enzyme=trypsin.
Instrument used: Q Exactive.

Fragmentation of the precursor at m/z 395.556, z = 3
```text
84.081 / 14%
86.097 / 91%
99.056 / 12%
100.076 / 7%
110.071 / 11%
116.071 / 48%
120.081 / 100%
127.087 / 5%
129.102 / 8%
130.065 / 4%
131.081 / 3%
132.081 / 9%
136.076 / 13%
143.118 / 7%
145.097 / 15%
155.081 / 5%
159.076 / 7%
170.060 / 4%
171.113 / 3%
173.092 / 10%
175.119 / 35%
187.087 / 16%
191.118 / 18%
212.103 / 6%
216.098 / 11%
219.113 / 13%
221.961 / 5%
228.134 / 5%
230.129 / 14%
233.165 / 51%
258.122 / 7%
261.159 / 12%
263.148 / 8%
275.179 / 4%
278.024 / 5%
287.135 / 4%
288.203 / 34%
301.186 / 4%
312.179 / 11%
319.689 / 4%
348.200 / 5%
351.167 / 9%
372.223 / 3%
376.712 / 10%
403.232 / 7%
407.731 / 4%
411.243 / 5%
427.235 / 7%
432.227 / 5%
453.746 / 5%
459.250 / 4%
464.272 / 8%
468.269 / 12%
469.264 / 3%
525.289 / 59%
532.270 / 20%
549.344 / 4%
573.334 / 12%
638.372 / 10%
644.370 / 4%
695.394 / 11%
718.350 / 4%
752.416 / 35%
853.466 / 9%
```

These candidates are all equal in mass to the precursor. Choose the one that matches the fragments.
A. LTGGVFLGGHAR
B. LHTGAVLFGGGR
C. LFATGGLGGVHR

Option C, LFATGGLGGVHR. The counts of b and y ions that match are 1 for A, 1 for B and 15 for C.

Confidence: almost certain
Explained peaks: 120.081 -> immonium F | 86.097 -> immonium L/I | 525.289 -> y5 | 233.165 -> a2 | 175.119 -> y1 | 752.416 -> y8 | 191.118 -> FA-28 internal | 145.097 -> AT-28 internal | 219.113 -> FA internal | 261.159 -> b2 | 468.269 -> y4 | 695.394 -> y7 | 216.098 -> TGG internal | 110.071 -> immonium H | 312.179 -> y2 | 376.712 -> y8^2+ | 638.372 -> y6 | 173.092 -> AT internal | 853.466 -> y9 | 263.148 -> y5^2+ | 143.118 -> GL-28 internal | 427.235 -> y9^2+ | 159.076 -> TG internal | 155.081 -> AT-18 internal | 453.746 -> y10-18^2+ | 348.200 -> y7^2+ | 411.243 -> y3 | 228.134 -> GGL internal | 287.135 -> ATGG internal | 319.689 -> y6^2+ | 131.081 -> TG-28 internal | 171.113 -> GL internal